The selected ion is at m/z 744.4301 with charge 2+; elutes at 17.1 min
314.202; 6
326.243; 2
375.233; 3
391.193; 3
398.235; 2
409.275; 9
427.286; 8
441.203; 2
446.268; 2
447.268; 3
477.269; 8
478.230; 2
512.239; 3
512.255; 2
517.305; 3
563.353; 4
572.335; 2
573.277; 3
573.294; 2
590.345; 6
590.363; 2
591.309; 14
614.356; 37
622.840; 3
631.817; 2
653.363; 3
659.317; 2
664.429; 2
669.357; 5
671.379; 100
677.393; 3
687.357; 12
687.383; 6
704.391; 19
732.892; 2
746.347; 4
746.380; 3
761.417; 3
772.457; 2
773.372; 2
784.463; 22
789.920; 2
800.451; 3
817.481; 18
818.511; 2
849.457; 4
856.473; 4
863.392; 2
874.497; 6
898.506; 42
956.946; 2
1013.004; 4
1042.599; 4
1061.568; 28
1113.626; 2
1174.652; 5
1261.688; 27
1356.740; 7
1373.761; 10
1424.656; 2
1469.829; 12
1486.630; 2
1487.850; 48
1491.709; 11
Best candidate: IISLYNIGPAASRL
Probability: 99%
Could also be: none close
Modified residues: none; Calculated mass: 1486.8508 Da; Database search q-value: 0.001; Neutral mass: 1486.846 Da; Termini: one end was not made by the enzyme; Stretches of unproven order: S12-R13
Annotated peaks:
375.233: y3
446.268: y4
517.305: y5
614.356: y6
671.379: y7
784.463: y8
898.506: y9
1061.568: y10
1174.652: y11
1261.688: y12
314.202: b3
427.286: b4
590.363: b5
704.391: b6
817.481: b7
874.497: b8
1042.599: b10
1113.626: b11
1356.740: b13
653.363: y7-H2O
622.840: y12-NH3²⁺
409.275: b4-H2O
572.335: b5-H2O
687.383: b6-NH3
800.451: b7-NH3
856.473: b8-H2O
1487.850: precursor
391.193: internal-LYN
477.269: internal-ISLY
478.230: internal-SLYN

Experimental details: Digestion protease: trypsin. Which instrument and fragmentation? timsTOF Pro and CID.